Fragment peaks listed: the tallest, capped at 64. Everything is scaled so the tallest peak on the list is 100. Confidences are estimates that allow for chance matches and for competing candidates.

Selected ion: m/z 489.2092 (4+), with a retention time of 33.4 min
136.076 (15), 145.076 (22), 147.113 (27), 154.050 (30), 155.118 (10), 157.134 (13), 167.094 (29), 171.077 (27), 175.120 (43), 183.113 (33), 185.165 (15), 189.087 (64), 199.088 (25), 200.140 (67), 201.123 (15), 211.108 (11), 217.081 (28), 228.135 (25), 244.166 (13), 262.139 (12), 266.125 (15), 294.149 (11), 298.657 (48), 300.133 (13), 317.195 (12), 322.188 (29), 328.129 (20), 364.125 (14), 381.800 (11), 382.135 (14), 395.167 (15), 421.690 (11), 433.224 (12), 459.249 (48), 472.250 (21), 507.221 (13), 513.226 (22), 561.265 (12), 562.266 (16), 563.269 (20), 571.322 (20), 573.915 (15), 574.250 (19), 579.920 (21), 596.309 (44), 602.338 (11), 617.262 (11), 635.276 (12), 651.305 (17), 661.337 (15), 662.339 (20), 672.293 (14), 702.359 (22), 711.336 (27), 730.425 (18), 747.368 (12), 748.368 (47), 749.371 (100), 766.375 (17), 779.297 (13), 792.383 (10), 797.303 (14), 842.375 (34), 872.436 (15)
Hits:
#1 SEEAH(cam)AEDSVMDHHFR (55%)
#2 (cam)-SEEAHAEDSVMDHHFR (25%)
#3 SEE(cam)AHAEDSVMDHHFR (5%)
The doubt is over which residue is modified.
From protein: SERPINE1 mRNA-binding protein 1 (SERBP1, Q8NC51) | Organism: Homo sapiens
Annotation for the first candidate: 175.120 -> y1; 189.087 -> a2; 217.081 -> b2; 298.657 -> y4++; 322.188 -> y2; 395.167 -> internal EAH(cam); 421.690 -> y6++; 459.249 -> y3; 513.226 -> y12+++; 579.920 -> y14+++; 596.309 -> y4; 672.293 -> y11++; 711.336 -> y5; 842.375 -> y6

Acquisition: The sample was taken from Homo sapiens. Recorded for this sample: time: 7 h; method: label-free. For digestion, trypsin was used. These are HCD spectra.